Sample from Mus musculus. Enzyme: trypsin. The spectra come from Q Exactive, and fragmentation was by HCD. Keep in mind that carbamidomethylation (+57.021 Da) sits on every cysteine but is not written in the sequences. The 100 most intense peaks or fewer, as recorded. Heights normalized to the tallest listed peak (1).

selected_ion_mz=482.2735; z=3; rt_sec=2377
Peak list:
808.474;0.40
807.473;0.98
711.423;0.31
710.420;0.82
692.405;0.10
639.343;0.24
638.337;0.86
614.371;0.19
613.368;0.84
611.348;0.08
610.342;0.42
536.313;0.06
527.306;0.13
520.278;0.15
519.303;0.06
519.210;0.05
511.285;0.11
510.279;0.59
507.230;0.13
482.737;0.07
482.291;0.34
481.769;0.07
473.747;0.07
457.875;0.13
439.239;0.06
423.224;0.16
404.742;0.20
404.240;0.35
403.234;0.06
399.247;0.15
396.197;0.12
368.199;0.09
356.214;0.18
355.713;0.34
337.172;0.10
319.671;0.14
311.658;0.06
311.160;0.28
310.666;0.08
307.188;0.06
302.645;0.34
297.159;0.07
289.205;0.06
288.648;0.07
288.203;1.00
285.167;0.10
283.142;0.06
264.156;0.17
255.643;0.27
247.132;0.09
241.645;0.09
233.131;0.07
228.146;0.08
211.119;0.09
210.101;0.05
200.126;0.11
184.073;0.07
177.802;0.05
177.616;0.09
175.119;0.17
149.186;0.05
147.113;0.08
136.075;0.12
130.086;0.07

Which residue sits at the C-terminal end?
The residue is arginine (R).

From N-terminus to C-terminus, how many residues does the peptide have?
13 amino acid residues.

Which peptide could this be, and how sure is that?
ARGPQQPPPLDLR
Estimated probability: 0.99
Lower-ranked matches: none found

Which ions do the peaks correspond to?
m/z 288.20: y2
m/z 807.47: y7
m/z 638.34: b6
m/z 613.37: y5
m/z 710.42: y6
m/z 510.28: b5
m/z 610.34: a6
m/z 808.47: y7 M+1
m/z 404.24: y7++
m/z 355.71: y6++
m/z 711.42: y6 M+1
m/z 311.16: b6-NH3++
m/z 255.64: b5++
m/z 639.34: b6 M+1
m/z 404.74: y7++ M+1
m/z 614.37: y5 M+1
m/z 356.21: y6++ M+1
m/z 175.12: y1
m/z 423.22: internal PPLD
m/z 520.28: internal PPPLD
m/z 319.67: b6++
m/z 511.29: b5 M+1
m/z 692.41: y6-H2O
m/z 285.17: b3
m/z 247.13: b5-NH3++
m/z 368.20: b7++
m/z 211.12: b2-NH3
m/z 228.15: b2
m/z 611.35: a6 M+1
m/z 310.67: b6-H2O++
m/z 307.19: y5++
m/z 283.14: internal GPQ
m/z 403.23: y3
m/z 289.21: y2 M+1
m/z 311.66: b6-NH3++ M+1
m/z 439.24: internal RGPQ